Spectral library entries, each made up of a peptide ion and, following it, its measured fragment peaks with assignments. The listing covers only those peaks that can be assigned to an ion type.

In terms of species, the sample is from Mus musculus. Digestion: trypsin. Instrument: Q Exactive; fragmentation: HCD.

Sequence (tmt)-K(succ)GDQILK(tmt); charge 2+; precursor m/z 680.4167
* 230.17:100% tag ion
* 358.27:13% y1-H2O
* 376.28:65% y1
* 430.29:11% a1
* 458.28:17% b1
* 489.36:32% y2
* 515.30:7% b2
* 602.45:11% y3
* 630.33:47% b3
* 712.49:6% y4-H2O
* 713.48:7% y4-NH3
* 730.50:25% y4
* 758.39:20% b4
* 843.48:7% a5
* 871.47:16% b5
* 902.55:20% y6
* 984.56:8% b6
Match confidence: probable

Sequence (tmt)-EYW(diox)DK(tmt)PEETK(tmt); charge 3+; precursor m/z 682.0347
* 136.08:3% imm(Y)
* 230.17:100% tag ion
* 331.22:15% a1
* 359.21:21% b1
* 376.28:15% y1
* 455.32:5% int(K(tmt)P)
* 477.32:18% y2
* 494.28:4% a2
* 522.28:7% b2
* 588.35:3% y3-H2O
* 595.36:40% y6++
* 606.37:11% y3
* 606.82:9% b5++
* 676.36:3% precursor-NH3+++
* 719.87:3% b7++
* 720.37:4% b7++ isotope
* 735.41:5% y4
* 740.34:4% b3
* 753.40:5% y8-NH3++
* 753.90:5% y8-NH3++ isotope
* 784.39:5% b8++
* 832.46:23% y5
* 843.45:4% y9++
* 855.37:38% b4
Match confidence: probable